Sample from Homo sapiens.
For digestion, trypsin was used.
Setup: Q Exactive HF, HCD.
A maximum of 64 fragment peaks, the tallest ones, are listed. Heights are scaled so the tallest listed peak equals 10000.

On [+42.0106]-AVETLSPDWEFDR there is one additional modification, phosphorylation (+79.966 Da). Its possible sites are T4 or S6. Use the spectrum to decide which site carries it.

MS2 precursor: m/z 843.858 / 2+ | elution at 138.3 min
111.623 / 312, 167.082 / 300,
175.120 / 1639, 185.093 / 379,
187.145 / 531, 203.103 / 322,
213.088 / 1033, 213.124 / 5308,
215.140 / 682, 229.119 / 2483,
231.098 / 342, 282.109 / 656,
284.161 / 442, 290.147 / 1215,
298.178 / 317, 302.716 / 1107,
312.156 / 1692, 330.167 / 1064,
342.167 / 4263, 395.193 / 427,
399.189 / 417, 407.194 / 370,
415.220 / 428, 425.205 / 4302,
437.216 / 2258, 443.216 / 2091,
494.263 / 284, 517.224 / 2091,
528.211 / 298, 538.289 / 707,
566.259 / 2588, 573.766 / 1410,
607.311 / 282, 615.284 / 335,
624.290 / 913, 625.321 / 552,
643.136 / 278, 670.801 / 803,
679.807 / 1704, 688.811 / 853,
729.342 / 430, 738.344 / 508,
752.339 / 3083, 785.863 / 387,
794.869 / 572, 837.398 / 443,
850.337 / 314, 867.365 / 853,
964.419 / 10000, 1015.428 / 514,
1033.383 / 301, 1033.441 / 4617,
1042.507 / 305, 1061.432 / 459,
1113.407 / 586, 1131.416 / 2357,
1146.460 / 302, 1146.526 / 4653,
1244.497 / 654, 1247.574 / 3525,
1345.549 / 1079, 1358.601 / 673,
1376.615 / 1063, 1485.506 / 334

It sits on S6: [+42.0106]-AVETLS[+79.9663]PDWEFDR. What is seen for b4 at 443.216, y8 at 1131.416 and y9 at 1244.497 fits S6 and does not fit T4.

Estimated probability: 0.99
Fragment matches:
y1: 175.120
y2: 290.147
y3: 437.216
y4: 566.259
y5: 752.339
y6: 867.365
y7: 964.419
y8: 1131.416
y9: 1244.497
y10: 1345.549
b2: 213.124
b3: 342.167
b4: 443.216
y6-NH3: 850.337
y8-H3PO4: 1033.441
y8-H2O: 1113.407
y8-H3PO4^2: 517.224
y9-H3PO4: 1146.526
y9-H3PO4^2: 573.766
y10-H3PO4: 1247.574
y10-H3PO4^2: 624.290
y11-H3PO4: 1376.615
y11-H3PO4^2: 688.811
y12-H3PO4^2: 738.344
b4-H2O: 425.205
b5-H2O: 538.289
b6-H3PO4: 625.321
b8-H3PO4: 837.398
a4: 415.220
precursor-H3PO4^2: 794.869
internal PD-CO: 185.093
internal TL-CO: 187.145
internal ET-CO: 203.103
internal PD: 213.088
internal TL: 215.140
internal VE: 229.119
internal ET: 231.098
internal VET-H2O: 312.156
internal VET: 330.167
internal PDWE: 528.211